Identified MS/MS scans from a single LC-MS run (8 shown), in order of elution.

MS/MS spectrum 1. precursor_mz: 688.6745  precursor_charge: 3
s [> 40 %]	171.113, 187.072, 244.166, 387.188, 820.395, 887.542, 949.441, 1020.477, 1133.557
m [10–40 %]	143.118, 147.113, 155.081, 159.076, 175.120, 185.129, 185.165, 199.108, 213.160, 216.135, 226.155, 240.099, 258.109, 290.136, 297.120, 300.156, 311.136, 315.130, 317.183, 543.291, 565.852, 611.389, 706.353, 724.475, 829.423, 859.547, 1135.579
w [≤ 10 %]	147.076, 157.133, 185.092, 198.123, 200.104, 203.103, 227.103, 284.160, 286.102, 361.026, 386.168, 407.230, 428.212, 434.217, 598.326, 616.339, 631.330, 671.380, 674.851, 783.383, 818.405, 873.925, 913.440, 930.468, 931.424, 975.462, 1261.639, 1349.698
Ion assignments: {"143.118": "a2", "157.133": "int LA-CO", "159.076": "int GE-CO", "171.113": "b2", "185.092": "int PS", "185.129": "int LA", "187.072": "int GE", "198.123": "int SK-H2O", "200.104": "int QA", "216.135": "int SK", "240.099": "int EQ-H2O", "258.109": "int EQ", "290.136": "y3", "297.120": "int GEQ-H2O", "300.156": "b3", "315.130": "int GEQ", "317.183": "int TSK", "386.168": "int GEQA", "387.188": "y4", "428.212": "b4", "434.217": "int NYR", "543.291": "y5", "631.330": "y11++", "674.851": "y12++", "706.353": "y6", "818.405": "y15++", "820.395": "y7", "873.925": "y16-NH3++", "913.440": "b9-NH3", "930.468": "b9", "931.424": "y8-H2O", "949.441": "y8", "975.462": "y18++", "1020.477": "y9", "1133.557": "y10", "1261.639": "y11"}
Potential peptides:
1. LGEQADTSKLAENYRPPSS via the M+1 peak (0.99)
Cleavages seen: 14 of 18; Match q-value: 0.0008

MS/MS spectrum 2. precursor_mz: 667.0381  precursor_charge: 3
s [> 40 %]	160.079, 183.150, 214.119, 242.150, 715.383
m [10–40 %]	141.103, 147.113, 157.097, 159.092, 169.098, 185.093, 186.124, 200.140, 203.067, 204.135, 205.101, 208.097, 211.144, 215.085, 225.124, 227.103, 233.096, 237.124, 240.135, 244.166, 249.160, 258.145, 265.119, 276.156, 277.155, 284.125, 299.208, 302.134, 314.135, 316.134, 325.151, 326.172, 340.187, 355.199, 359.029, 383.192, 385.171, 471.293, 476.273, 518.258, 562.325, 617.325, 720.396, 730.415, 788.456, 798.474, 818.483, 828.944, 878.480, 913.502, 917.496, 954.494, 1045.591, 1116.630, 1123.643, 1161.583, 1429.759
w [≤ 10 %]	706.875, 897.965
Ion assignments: {"147.113": "y1", "214.119": "int VGG", "225.124": "b2-NH3", "242.150": "b2", "258.145": "y2-H2O", "276.156": "y2", "314.135": "int PSE", "355.199": "int GLPS", "385.171": "int PSEA", "476.273": "y4", "706.875": "y13-NH3++", "715.383": "y13++", "788.456": "y7", "828.944": "y16++", "878.480": "y17++", "917.496": "y8", "1045.591": "y9", "1116.630": "y10", "1429.759": "y13"}
Potential peptides:
1. LQVGGLPSEAKEAQISLEK via the M+2 peak (0.99)
Cleavages seen: 10 of 18; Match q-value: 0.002

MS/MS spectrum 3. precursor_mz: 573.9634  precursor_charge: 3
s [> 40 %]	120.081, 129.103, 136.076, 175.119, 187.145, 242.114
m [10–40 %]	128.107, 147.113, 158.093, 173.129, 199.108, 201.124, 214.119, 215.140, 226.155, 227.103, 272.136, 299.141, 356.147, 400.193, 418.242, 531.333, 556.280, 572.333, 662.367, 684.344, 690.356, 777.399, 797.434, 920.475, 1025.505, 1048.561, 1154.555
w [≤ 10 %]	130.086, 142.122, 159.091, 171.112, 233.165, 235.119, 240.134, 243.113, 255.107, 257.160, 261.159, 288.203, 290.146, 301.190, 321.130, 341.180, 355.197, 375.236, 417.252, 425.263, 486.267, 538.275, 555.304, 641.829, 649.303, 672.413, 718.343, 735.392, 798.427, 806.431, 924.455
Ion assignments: {"120.081": "F immonium", "158.093": "y1-NH3", "175.119": "y1", "214.119": "a2", "242.114": "b2", "257.160": "y4-H2O++", "272.136": "y2-H2O", "290.146": "y2", "341.180": "b3", "355.197": "int PKE", "418.242": "y3", "531.333": "y4", "641.829": "y10++", "662.367": "y5", "690.356": "y11++", "718.343": "int PKETFD", "777.399": "y6", "924.455": "y7", "1025.505": "y8", "1154.555": "y9"}
Potential peptides:
1. [Formyl]-NVVPKETFDMIKDR (0.85)
Cleavages seen: 12 of 13; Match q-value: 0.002

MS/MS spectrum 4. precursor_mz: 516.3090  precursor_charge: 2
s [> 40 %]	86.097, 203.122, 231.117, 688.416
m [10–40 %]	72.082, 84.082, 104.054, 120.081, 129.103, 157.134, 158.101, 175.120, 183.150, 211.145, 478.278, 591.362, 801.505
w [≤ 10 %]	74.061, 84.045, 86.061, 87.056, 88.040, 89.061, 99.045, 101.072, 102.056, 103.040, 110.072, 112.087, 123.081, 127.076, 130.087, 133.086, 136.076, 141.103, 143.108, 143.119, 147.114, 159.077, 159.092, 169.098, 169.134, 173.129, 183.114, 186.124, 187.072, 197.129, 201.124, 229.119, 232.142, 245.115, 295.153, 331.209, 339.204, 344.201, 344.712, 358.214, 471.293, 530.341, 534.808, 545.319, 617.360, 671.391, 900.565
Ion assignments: {"72.082": "V immonium", "86.097": "L/I immonium", "104.054": "M immonium", "112.087": "R-NH3 immonium", "120.081": "F immonium", "175.120": "y1", "183.150": "int LP-CO", "203.122": "a2", "211.145": "int LP", "231.117": "b2", "232.142": "y2", "331.209": "y3", "344.201": "b3", "344.712": "y6++", "358.214": "int PLF", "478.278": "y4", "591.362": "y5", "671.391": "y6-NH3", "688.416": "y6", "801.505": "y7", "900.565": "y8"}
Potential peptides:
1. MVLPLFVGR (0.99)
Cleavages seen: 8 of 8; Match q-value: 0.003

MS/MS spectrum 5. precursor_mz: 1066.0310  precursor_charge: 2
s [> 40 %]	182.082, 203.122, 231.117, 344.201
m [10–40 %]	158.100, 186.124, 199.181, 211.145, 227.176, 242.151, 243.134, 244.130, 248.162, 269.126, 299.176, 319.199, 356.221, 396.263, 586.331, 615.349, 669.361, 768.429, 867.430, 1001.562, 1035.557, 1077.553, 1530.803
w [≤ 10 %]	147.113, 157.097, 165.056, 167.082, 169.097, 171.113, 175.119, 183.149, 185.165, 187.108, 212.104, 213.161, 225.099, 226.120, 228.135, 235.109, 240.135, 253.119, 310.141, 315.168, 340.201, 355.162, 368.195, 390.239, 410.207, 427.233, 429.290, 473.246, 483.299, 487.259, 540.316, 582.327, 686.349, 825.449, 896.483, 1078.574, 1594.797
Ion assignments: {"182.082": "y1", "203.122": "a2", "226.120": "int SVG-H2O", "228.135": "int VGA", "231.117": "b2", "235.109": "y2-H2O", "244.130": "int SVG", "253.119": "y2", "310.141": "y3", "315.168": "int KGE", "344.201": "b3", "356.221": "int LLE", "396.263": "int PLGK", "582.327": "int PLGKGE", "586.331": "b5", "867.430": "y9", "1077.553": "y11"}
Potential peptides:
1. MVLLEFSM[Oxidation]SPLGKGESVGAY (0.90)
Cleavages seen: 8 of 19; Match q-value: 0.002

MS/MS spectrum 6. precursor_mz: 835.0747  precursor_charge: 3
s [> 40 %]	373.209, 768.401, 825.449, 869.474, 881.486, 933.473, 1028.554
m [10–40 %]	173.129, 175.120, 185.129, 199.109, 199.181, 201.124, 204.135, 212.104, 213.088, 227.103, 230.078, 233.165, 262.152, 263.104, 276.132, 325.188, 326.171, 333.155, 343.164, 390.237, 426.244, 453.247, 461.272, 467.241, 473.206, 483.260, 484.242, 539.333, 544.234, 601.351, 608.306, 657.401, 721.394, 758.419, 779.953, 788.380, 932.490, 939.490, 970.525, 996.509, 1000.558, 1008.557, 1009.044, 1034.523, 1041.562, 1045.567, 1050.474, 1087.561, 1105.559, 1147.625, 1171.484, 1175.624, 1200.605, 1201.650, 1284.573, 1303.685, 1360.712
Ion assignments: {"204.135": "y2", "326.171": "int PDL", "373.209": "y4-NH3", "390.237": "y4", "461.272": "y5", "467.241": "y9++", "473.206": "int PDLM[Oxidation]", "608.306": "y6", "721.394": "y7", "788.380": "b7", "869.474": "y9-CH4SO", "933.473": "y9", "970.525": "y10-CH4SO", "1034.523": "y10", "1041.562": "y11-CH4SO", "1050.474": "b9", "1105.559": "y11", "1284.573": "b11"}
Potential peptides:
1. IKGGWMDFDYAIATPDLM[Oxidation]ASVGK via the M+1 peak (0.99)
Cleavages seen: 11 of 22; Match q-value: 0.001

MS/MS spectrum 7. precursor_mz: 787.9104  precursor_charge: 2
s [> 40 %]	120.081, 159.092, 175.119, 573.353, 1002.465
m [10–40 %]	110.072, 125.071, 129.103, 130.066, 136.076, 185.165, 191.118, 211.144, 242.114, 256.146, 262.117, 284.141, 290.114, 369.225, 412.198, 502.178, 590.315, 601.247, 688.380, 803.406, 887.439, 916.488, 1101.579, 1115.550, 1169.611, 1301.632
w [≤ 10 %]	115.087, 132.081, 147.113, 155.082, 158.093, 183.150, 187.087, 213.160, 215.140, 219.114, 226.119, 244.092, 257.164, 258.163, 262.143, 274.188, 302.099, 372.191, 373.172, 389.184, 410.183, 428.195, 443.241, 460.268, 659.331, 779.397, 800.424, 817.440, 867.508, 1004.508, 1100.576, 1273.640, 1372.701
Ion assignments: {"120.081": "F immonium", "158.093": "y1-NH3", "159.092": "W immonium", "175.119": "y1", "257.164": "y2-NH3", "262.117": "a2", "274.188": "y2", "290.114": "b2", "389.184": "b3", "443.241": "y3-NH3", "460.268": "y3", "573.353": "y4", "659.331": "b5", "688.380": "y5", "779.397": "precursor-NH3++", "803.406": "y6", "887.439": "b7", "916.488": "y7", "1002.465": "b8", "1115.550": "b9", "1169.611": "y9-NH3", "1273.640": "a10", "1301.632": "b10"}
Potential peptides:
1. [Formyl]-NFVNRIDDIWVR (0.85)
Cleavages seen: 9 of 11; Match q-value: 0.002

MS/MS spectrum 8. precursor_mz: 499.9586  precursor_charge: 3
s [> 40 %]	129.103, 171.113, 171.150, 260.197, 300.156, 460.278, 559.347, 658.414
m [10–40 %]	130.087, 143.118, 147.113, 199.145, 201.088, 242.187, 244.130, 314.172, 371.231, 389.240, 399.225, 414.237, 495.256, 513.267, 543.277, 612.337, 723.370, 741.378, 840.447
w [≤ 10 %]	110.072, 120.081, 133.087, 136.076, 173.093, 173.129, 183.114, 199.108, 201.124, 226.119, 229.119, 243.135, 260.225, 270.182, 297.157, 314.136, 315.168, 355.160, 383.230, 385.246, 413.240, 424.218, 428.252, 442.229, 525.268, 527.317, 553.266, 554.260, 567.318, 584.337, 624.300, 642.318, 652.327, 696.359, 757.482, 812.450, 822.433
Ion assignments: {"129.103": "y1-H2O", "130.087": "y1-NH3", "147.113": "y1", "171.113": "a2", "171.150": "int VV-CO", "173.093": "int AE-CO", "199.108": "b2", "199.145": "int VV", "201.088": "int AE", "201.124": "int ID-CO", "229.119": "int ID", "242.187": "y2-H2O", "243.135": "int EL", "244.130": "int DK", "260.197": "y2", "270.182": "int VVA", "300.156": "int AVE", "314.136": "b3", "314.172": "int AEL", "315.168": "int DKA", "371.231": "y3-H2O", "389.240": "y3", "399.225": "int AVEV", "413.240": "int VAEL", "414.237": "a4", "424.218": "b4-H2O", "428.252": "int IDKA", "442.229": "b4", "460.278": "y4", "495.256": "b5-H2O", "513.267": "b5", "559.347": "y5", "584.337": "a6", "612.337": "b6", "658.414": "y6", "723.370": "b7-H2O", "741.378": "b7", "757.482": "y7", "812.450": "a8", "822.433": "b8-H2O", "840.447": "b8"}
Potential peptides:
1. [Formyl]-GIDKAVEVVVAELK (0.85)
Cleavages seen: 12 of 13; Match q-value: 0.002

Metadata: Sample origin: Nitrospira moscoviensis. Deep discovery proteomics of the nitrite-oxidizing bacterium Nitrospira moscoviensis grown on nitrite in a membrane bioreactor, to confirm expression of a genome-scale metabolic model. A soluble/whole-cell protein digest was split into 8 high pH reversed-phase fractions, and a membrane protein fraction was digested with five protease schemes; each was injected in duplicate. Sample conditions: strain: M-1; genome: NZ_CP011801.1; material: cells; medium: NOB mineral salts medium with nitrite; setting: membrane bioreactor, steady state; extract: membrane protein fraction (DDM solubilised). Peptides were produced with trypsin as the protease. Mass spectrometer used: Q Exactive.